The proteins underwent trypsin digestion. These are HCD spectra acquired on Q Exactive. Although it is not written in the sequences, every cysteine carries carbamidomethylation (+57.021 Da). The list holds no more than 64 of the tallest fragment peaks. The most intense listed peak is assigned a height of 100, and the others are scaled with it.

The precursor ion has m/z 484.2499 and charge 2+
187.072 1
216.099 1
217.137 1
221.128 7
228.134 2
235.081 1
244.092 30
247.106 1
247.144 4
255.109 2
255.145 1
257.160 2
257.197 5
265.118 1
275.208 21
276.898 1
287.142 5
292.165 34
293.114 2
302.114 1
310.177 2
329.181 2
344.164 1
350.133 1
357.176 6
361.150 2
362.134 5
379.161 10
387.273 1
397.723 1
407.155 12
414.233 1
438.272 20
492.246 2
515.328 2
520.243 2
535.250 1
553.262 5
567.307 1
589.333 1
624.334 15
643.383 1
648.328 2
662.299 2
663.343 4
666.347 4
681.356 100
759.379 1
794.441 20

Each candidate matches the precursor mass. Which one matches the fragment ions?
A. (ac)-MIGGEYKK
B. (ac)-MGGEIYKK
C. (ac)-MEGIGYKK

A
Matches (b and y ions) = 8 for A, 4 for B and 4 for C.

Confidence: 99%
Peak identities:
275.208: y(2)
438.272: y(3)
624.334: y(5)
681.356: y(6)
794.441: y(7)
397.723: y(7)^2
287.142: b(2)
344.164: b(3)
257.197: y(2)-18
663.343: y(6)-18
187.072: int. GE
228.134: int. IGG
244.092: int. GGE
265.118: int. EY-28
292.165: int. YK
293.114: int. EY
350.133: int. GEY
357.176: int. IGGE
407.155: int. GGEY